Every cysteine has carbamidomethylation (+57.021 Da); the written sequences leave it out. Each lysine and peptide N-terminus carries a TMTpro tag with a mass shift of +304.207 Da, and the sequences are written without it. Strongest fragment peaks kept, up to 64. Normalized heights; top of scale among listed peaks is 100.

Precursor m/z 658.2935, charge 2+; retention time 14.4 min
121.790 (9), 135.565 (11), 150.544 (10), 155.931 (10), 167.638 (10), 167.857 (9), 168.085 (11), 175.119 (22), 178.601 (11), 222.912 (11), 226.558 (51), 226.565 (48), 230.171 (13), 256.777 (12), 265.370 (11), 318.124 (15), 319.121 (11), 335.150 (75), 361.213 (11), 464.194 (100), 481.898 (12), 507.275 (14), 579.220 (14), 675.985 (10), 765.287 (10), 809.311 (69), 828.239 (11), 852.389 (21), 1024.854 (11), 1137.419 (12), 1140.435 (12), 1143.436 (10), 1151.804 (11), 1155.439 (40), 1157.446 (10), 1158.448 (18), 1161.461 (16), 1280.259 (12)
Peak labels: 175.12 (y1), 335.15 (y2), 464.19 (y3), 579.22 (y4), 809.31 (y6), 507.28 (b2), 852.39 (b5), 318.12 (y2-17)
Candidate: SDTEDECR
Match confidence: confident
Modifications: only the fixed ones; Formula: C44[13C]7H83N13[15N]2O23S; Calculated monoisotopic mass: 1314.5682 Da; Precursor mass error: +3.2 ppm; Share of listed intensity explained: 43%; Backbone bonds with an ion: 5 of 7; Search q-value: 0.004; Observed mass: 1314.572 Da; Order taken from the database: S1-D2, T3-E4

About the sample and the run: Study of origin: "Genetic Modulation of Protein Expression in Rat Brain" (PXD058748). The sample comes from Rattus norvegicus. Conditions of this sample: material: whole brain. Digested with trypsin. Data were collected with HCD fragmentation on Orbitrap Fusion.